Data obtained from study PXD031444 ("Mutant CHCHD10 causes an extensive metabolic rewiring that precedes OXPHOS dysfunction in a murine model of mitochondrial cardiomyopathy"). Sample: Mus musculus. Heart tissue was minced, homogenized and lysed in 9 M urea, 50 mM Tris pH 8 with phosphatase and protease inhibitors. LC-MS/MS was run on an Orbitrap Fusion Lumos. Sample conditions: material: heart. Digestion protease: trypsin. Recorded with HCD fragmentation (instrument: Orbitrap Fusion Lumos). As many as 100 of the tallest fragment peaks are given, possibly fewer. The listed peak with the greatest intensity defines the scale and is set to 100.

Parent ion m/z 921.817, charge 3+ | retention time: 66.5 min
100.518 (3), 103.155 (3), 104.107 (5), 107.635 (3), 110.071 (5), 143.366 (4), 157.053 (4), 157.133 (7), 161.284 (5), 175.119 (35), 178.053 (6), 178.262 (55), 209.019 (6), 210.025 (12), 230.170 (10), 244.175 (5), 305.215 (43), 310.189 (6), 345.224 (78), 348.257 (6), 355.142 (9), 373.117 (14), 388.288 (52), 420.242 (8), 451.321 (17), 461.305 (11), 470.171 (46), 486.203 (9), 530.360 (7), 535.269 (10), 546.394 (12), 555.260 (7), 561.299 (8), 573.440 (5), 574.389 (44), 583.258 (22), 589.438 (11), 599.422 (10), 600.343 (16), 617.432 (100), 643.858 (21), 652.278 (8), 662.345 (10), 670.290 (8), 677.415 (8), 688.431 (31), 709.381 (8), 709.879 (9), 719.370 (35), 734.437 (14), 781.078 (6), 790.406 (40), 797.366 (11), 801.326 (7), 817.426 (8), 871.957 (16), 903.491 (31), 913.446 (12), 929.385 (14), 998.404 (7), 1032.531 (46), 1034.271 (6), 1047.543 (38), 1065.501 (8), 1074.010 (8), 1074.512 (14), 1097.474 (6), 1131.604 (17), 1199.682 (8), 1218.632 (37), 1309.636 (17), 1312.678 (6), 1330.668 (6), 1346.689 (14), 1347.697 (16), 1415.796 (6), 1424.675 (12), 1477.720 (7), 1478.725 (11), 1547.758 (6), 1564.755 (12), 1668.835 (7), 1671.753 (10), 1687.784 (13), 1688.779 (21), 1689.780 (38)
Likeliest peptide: ALK(tmtpro)PPC(cam)DLSMQSVEIAGTTDGIR
Confidence: 99%
PTMs: a TMTpro tag on K3 and carbamidomethylation on C6; Monoisotopic mass: 2762.4267 Da; Explained intensity: 56%; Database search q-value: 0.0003; Species: Mus musculus; Order not shown by the fragments: A1-K3, P4-L8, T19-D20, G21-I22
Annotation: 157.133 = a2; 175.119 = y1; 305.215 = tag ion; 345.224 = y3; 355.142 = internal PPC(cam); 373.117 = internal PC(cam)D; 470.171 = internal PPC(cam)D; 486.203 = internal PC(cam)DL; 530.360 = internal K(tmtpro)P; 546.394 = internal LK(tmtpro); 561.299 = y5; 583.258 = internal PPC(cam)DL; 589.438 = a3; 599.422 = b3-H2O; 600.343 = b8^2+; 617.432 = b3; 643.858 = b9^2+; 662.345 = y6; 670.290 = internal PPC(cam)DLS; 709.381 = b10^2+; 709.879 = b10^2+ isotope; 719.370 = y7; 790.406 = y8; 903.491 = y9; 1032.531 = y10; 1065.501 = y20-NH3^2+; 1074.010 = y20^2+; 1074.512 = y20^2+ isotope; 1131.604 = y11; 1199.682 = b8; 1218.632 = y12; 1346.689 = y13; 1347.697 = y13 isotope; 1477.720 = y14; 1478.725 = y14 isotope; 1564.755 = y15